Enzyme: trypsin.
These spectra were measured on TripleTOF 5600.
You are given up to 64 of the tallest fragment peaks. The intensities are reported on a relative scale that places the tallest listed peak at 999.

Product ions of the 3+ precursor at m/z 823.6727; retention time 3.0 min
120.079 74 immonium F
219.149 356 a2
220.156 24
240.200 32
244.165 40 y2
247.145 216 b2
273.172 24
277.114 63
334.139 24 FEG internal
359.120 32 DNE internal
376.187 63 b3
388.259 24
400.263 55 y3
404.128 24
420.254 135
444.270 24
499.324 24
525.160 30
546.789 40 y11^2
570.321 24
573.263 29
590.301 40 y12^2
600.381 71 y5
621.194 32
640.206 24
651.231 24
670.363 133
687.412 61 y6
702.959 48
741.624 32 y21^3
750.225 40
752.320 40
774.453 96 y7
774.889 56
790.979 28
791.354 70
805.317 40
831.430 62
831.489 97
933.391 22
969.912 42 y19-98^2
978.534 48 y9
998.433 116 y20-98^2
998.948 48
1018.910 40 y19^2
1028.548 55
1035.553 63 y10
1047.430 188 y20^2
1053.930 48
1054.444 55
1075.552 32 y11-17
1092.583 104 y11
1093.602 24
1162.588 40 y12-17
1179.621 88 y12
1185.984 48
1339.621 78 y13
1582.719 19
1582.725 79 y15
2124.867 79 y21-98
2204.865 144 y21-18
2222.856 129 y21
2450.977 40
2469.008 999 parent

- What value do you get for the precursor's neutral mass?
  First m/z − 1.00728, then × 3: 2467.996 Da.

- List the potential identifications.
  VFEGGDS(ph)DNEC(cam)SGGFGSSTVRPK
Estimated confidence: 99%